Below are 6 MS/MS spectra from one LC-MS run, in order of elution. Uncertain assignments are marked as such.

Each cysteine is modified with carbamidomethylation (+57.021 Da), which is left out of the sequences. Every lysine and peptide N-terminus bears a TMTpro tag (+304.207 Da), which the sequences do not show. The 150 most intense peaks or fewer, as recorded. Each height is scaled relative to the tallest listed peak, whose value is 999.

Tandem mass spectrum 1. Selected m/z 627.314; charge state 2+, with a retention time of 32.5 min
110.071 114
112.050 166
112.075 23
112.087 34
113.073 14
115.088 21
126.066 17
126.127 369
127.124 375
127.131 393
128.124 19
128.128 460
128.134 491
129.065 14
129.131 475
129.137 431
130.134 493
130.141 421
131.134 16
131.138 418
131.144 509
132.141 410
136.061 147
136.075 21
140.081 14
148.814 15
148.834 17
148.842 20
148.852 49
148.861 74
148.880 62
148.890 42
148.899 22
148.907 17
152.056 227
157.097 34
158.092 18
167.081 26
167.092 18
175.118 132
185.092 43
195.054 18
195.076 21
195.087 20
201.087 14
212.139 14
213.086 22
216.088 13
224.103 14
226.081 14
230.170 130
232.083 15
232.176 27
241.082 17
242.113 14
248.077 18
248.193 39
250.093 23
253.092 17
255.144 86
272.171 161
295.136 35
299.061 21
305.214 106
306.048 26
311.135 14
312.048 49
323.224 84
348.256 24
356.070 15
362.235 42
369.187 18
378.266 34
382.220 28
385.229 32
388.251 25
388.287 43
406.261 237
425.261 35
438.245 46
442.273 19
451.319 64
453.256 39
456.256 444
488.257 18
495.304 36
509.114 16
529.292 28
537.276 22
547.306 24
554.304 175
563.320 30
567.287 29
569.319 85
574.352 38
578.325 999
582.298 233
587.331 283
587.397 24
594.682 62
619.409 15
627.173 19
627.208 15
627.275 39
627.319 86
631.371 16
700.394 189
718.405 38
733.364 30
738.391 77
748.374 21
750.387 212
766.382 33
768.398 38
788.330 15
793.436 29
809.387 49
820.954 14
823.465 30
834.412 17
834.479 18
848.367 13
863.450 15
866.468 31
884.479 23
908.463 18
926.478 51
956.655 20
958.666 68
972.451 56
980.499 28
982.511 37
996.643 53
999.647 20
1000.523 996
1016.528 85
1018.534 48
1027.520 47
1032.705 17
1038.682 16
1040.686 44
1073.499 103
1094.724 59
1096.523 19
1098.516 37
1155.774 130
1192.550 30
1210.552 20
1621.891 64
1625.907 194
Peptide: TPAGS[Phospho]PSPR
Assignment confidence: 0.90
Runners-up: TPAGSPS[Phospho]PR (0.10)
Molecular formula: C44[13C]7H86N13[15N]2O19P
Labelled peaks for the leading candidate:
112.087 immonium R-NH3
126.127 tag reporter
127.124 tag reporter
127.131 tag reporter
128.124 tag reporter
128.128 tag reporter
128.134 tag reporter
129.131 tag reporter
129.137 tag reporter
130.134 tag reporter
130.141 tag reporter
131.134 tag reporter
131.138 tag reporter
131.144 tag reporter
132.141 tag reporter
158.092 y1-NH3
175.118 y1
255.144 y2-NH3
272.171 y2
305.214 intact tag
378.266 a1
406.261 b1
438.245 y4-H2O
456.256 y4
574.352 b3
578.325 parent-H3PO4++
582.298 y6-H3PO4
631.371 b4
700.394 b5-H3PO4
750.387 y8-H3PO4
848.367 y8
884.479 b7-H3PO4

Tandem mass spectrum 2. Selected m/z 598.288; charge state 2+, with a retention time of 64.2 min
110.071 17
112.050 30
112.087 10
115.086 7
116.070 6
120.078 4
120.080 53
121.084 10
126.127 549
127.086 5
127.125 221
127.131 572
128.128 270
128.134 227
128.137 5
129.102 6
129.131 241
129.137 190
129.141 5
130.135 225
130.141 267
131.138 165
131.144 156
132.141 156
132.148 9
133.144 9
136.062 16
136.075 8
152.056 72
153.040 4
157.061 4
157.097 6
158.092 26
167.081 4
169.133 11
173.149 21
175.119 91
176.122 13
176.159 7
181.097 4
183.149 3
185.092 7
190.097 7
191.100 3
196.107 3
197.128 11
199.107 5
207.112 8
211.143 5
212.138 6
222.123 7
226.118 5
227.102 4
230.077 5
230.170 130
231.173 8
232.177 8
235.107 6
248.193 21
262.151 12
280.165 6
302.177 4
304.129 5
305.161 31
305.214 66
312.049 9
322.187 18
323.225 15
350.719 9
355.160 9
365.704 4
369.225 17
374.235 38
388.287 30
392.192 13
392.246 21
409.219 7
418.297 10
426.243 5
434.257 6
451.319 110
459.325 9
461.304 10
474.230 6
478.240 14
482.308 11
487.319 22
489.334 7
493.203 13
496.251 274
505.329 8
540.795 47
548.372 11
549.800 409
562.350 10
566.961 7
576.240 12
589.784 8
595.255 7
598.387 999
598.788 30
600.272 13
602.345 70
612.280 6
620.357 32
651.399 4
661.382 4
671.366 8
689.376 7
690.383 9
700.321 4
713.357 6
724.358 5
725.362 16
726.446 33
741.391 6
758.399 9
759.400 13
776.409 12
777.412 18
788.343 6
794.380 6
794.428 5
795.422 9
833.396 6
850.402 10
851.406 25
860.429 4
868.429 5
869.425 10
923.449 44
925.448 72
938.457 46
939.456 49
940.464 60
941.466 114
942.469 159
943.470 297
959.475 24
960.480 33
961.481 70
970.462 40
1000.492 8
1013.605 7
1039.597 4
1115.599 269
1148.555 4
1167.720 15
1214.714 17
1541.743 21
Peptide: S[Phospho]IDSSFR
Assignment confidence: 0.55
Runners-up: SIDS[Phospho]SFR (0.40)
Labelled peaks for the leading candidate:
112.087 immonium R-NH3
120.080 immonium F
121.084 immonium F isotope
126.127 tag reporter
127.125 tag reporter
127.131 tag reporter
128.128 tag reporter
128.134 tag reporter
128.137 tag reporter
129.131 tag reporter
129.137 tag reporter
129.141 tag reporter
130.135 tag reporter
130.141 tag reporter
131.138 tag reporter
131.144 tag reporter
132.141 tag reporter
132.148 tag reporter
133.144 tag reporter
158.092 y1-NH3
175.119 y1
176.122 y1 isotope
305.161 y2-NH3
305.214 intact tag
322.187 y2
392.192 y3-NH3
409.219 y3
478.240 y4-H2O
487.319 b2-H3PO4
496.251 y4
589.784 parent-NH3++
602.345 b3-H3PO4
689.376 b4-H3PO4
700.321 b3
724.358 y6
776.409 b5-H3PO4

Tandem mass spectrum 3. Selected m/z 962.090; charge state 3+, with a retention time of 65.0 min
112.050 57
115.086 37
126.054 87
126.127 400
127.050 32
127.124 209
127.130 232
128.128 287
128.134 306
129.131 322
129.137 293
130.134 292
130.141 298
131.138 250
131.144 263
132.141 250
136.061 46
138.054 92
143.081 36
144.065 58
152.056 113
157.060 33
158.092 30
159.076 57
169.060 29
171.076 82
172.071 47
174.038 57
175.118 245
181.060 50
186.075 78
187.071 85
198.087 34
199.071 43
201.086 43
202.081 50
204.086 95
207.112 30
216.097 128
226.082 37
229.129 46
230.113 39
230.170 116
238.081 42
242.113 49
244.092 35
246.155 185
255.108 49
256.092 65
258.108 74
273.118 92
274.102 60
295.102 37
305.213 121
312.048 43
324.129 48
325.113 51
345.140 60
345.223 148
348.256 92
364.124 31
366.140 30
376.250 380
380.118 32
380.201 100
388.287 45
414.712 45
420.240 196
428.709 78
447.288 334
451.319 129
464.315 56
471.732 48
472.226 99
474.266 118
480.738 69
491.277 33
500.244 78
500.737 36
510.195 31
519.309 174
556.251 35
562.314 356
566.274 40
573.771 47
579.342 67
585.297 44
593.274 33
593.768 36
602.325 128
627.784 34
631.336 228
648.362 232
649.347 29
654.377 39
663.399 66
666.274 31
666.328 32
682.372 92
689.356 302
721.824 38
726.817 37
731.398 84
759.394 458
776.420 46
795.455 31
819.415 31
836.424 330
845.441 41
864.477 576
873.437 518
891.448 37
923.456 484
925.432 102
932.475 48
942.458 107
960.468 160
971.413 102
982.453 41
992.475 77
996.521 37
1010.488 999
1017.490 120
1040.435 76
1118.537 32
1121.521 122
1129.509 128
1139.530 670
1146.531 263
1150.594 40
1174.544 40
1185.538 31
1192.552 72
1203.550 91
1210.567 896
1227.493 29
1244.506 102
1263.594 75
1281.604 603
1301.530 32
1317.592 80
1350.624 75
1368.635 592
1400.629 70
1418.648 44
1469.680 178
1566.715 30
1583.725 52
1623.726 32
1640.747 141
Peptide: AADS[Phospho]QNSGEGNTSAAESSFSQEVAR
Assignment confidence: 0.99
Runners-up: none in contention
Molecular formula: C106[13C]7H180N33[15N]2O51P
Labelled peaks:
115.086 AA-CO internal
126.127 tag reporter
127.124 tag reporter
127.130 tag reporter
128.128 tag reporter
128.134 tag reporter
129.131 tag reporter
129.137 tag reporter
130.134 tag reporter
130.141 tag reporter
131.138 tag reporter
131.144 tag reporter
132.141 tag reporter
143.081 AA internal
158.092 y1-NH3
159.076 SA internal
172.071 GN internal
175.118 y1
187.071 AD internal
198.087 NT-H2O internal
201.086 AE internal
202.081 NS internal
216.097 NT internal
226.082 GEG-H2O internal
229.129 y2-NH3
230.113 SAA internal
244.092 GEG internal
246.155 y2
255.108 GNT-H2O internal
256.092 SGE-H2O internal
258.108 QE internal
273.118 GNT internal
274.102 SGE internal
305.213 intact tag
345.140 SQE internal
345.223 y3
348.256 a1
376.250 b1
447.288 b2
474.266 y4
562.314 b3
585.297 y5-NH3
602.325 y5
631.336 b4-H3PO4
689.356 y6
759.394 b5-H3PO4
836.424 y7
873.437 b6-H3PO4
923.456 y8
960.468 b7-H3PO4
971.413 b6
992.475 y9-H2O
1010.488 y9
1017.490 b8-H3PO4
1040.435 b7-H2O
1121.521 y10-H2O
1139.530 y10
1146.531 b9-H3PO4
1192.552 y11-H2O
1203.550 b10-H3PO4
1210.567 y11
1227.493 b9-NH3
1244.506 b9
1263.594 y12-H2O
1281.604 y12
1301.530 b10
1317.592 b11-H3PO4
1350.624 y13-H2O
1368.635 y13
1418.648 b12-H3PO4
1469.680 y14
1583.725 y15
1623.726 y16-NH3
1640.747 y16

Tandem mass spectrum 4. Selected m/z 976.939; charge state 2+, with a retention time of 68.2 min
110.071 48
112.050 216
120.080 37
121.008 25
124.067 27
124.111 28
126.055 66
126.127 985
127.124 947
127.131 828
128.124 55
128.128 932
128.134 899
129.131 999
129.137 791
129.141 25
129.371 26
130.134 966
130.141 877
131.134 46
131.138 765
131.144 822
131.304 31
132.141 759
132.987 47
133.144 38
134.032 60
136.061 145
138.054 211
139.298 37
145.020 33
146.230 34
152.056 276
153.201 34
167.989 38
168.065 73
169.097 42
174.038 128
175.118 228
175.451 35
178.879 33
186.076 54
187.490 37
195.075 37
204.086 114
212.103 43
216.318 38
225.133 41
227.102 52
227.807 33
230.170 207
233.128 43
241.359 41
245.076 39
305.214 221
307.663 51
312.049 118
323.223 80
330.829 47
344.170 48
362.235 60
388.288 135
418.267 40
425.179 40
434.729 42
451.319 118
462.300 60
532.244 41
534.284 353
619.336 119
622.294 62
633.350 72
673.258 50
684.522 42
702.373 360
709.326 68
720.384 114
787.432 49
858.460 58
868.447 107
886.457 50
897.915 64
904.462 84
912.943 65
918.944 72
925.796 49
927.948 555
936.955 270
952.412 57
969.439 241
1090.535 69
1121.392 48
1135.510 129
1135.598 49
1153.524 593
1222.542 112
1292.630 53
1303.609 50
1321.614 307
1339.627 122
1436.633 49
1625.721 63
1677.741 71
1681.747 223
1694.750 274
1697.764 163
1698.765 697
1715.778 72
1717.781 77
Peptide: GGDVS[Phospho]PSPYSSSSWR
Assignment confidence: 0.65
Runners-up: GGDVSPS[Phospho]PYSSSSWR (0.35)
Labelled peaks for the leading candidate:
126.127 tag reporter
127.124 tag reporter
127.131 tag reporter
128.124 tag reporter
128.128 tag reporter
128.134 tag reporter
129.131 tag reporter
129.137 tag reporter
129.141 tag reporter
130.134 tag reporter
130.141 tag reporter
131.134 tag reporter
131.138 tag reporter
131.144 tag reporter
132.141 tag reporter
133.144 tag reporter
175.118 y1
305.214 intact tag
344.170 y2-NH3
362.235 b1
534.284 b3
622.294 y5
633.350 b4
702.373 b5-H3PO4
709.326 y6
886.457 b7-H3PO4
927.948 parent-H3PO4++
952.412 y8-NH3
969.439 y8
1135.510 y10-H2O
1153.524 y10
1222.542 y11-H3PO4
1321.614 y12-H3PO4
1436.633 y13-H3PO4

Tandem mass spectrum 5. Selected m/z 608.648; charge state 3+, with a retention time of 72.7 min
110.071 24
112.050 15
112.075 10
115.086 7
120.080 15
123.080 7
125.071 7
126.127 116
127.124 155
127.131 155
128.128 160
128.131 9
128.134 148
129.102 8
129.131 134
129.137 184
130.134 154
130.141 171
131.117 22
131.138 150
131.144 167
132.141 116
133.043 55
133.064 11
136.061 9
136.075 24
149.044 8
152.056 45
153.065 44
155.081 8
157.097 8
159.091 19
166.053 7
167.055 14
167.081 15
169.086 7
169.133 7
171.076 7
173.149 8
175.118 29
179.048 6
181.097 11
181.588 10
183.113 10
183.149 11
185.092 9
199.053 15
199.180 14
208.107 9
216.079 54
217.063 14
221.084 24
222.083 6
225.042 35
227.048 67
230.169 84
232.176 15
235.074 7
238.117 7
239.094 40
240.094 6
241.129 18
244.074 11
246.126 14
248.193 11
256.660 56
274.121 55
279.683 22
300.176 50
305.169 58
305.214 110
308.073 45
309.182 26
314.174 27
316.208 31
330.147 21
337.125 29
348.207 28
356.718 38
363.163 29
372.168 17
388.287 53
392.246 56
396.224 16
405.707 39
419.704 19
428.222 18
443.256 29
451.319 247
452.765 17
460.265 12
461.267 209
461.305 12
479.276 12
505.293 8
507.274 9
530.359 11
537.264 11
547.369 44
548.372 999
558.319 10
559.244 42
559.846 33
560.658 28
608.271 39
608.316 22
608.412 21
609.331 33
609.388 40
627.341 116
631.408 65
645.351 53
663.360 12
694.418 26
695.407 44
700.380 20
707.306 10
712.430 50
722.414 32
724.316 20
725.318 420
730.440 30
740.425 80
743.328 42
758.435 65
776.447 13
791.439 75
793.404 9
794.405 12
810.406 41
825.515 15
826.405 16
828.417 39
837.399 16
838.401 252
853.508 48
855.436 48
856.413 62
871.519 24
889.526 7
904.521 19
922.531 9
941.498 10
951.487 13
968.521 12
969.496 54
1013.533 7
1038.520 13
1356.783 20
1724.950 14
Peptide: SS[Phospho]PSIICM[Oxidation]PK
Assignment confidence: 0.99
Runners-up: none in contention
Molecular formula: C63[13C]14H133N14[15N]4O25PS2
Labelled peaks:
126.127 tag reporter
127.124 tag reporter
127.131 tag reporter
128.128 tag reporter
128.131 tag reporter
128.134 tag reporter
129.131 tag reporter
129.137 tag reporter
130.134 tag reporter
130.141 tag reporter
131.138 tag reporter
131.144 tag reporter
132.141 tag reporter
133.043 immonium C(cam)
157.097 PS-CO internal
167.081 PS-H2O internal
185.092 PS internal
246.126 IC-CO internal
274.121 IC internal
305.214 intact tag
308.073 CM[Oxidation] internal
316.208 y3-CH4SO++
348.207 y3++
392.246 b1
396.224 y4-CH4SO++
419.704 y4-NH3++
428.222 y4++
451.319 y1
461.267 b2-H3PO4
530.359 y2-H2O
548.372 y2
558.319 b3-H3PO4
559.244 b2
631.408 y3-CH4SO
645.351 b4-H3PO4
695.407 y3
725.318 b4-H2O
743.328 b4
758.435 b5-H3PO4
791.439 y4-CH4SO
828.417 a5
838.401 b5-H2O
855.436 y4
856.413 b5
871.519 b6-H3PO4
904.521 y5-CH4SO
941.498 a6
951.487 b6-H2O
968.521 y5
969.496 b6

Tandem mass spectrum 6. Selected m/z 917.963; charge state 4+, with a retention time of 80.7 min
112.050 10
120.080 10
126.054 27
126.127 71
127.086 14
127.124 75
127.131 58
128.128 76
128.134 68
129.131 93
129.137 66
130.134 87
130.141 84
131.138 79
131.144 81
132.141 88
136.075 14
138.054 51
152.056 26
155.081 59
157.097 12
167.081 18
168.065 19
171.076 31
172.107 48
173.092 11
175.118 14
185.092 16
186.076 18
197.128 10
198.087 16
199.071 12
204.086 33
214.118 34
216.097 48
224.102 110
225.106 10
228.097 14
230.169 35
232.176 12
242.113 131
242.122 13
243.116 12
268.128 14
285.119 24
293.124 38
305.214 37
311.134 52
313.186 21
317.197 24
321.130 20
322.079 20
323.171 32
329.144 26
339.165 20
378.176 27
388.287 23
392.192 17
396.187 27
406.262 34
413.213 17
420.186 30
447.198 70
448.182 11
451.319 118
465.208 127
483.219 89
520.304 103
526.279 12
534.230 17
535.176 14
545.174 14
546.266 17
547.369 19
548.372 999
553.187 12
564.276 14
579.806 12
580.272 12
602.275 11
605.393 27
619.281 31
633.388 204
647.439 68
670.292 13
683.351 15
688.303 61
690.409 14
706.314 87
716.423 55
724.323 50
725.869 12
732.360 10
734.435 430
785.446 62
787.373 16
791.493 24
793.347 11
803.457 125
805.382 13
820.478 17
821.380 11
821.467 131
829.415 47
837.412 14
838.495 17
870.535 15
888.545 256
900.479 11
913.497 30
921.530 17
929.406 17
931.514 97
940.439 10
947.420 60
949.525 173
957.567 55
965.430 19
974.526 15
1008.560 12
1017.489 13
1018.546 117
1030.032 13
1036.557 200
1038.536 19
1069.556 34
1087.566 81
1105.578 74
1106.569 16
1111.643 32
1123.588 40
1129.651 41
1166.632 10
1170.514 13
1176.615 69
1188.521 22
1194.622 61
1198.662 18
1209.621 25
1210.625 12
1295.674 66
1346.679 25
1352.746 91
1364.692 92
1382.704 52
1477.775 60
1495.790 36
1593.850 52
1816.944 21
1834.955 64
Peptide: TNLTSQSSATSLPGSPGSPGSPGSPGS[Phospho]PGSVPK
Assignment confidence: 0.75
Runners-up: TNLTSQSSATSLPGSPGSPGSPGS[Phospho]PGSPGSVPK (0.20)
Labelled peaks for the leading candidate:
126.127 tag reporter
127.086 PG-CO internal
127.124 tag reporter
127.131 tag reporter
128.128 tag reporter
128.134 tag reporter
129.131 tag reporter
129.137 tag reporter
130.134 tag reporter
130.141 tag reporter
131.138 tag reporter
131.144 tag reporter
132.141 tag reporter
155.081 PG internal
157.097 SP-CO internal
167.081 SP-H2O internal
173.092 AT internal
185.092 SP internal
197.128 VP internal
198.087 SQ-H2O internal
216.097 SQ internal
224.102 PGS-H2O internal
225.106 PGS-H2O internal isotope
242.113 PGS internal
243.116 PGS internal isotope
305.214 intact tag
322.079 PGS[Phospho] internal
329.144 SPGS internal
339.165 PGSP internal
396.187 PGSPG internal
406.262 b1
451.319 y1
483.219 PGSPGS internal
520.304 b2
548.372 y2
605.393 a3
633.388 b3
647.439 y3
716.423 b4-H2O
725.869 y12++
734.435 b4
791.493 y5
803.457 b5-H2O
821.467 b5
837.412 y15-H2O++
870.535 y6-H2O
888.545 y6
921.530 a6
931.514 b6-H2O
949.525 b6
957.567 y7-H3PO4
1008.560 a7
1018.546 b7-H2O
1036.557 b7
1105.578 b8-H2O
1111.643 y9-H3PO4
1123.588 b8
1166.632 a9
1176.615 b9-H2O
1194.622 b9
1198.662 y10-H3PO4
1209.621 y9
1210.625 y9 isotope
1295.674 b10
1352.746 y12-H3PO4
1364.692 b11-H2O
1382.704 b11
1477.775 b12-H2O
1495.790 b12
1593.850 y15-H3PO4
1834.955 y18-H3PO4

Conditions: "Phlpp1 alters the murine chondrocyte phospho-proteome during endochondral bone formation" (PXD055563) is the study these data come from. The sample derives from Mus musculus. Digestion: trypsin. Recorded on Orbitrap Fusion Lumos.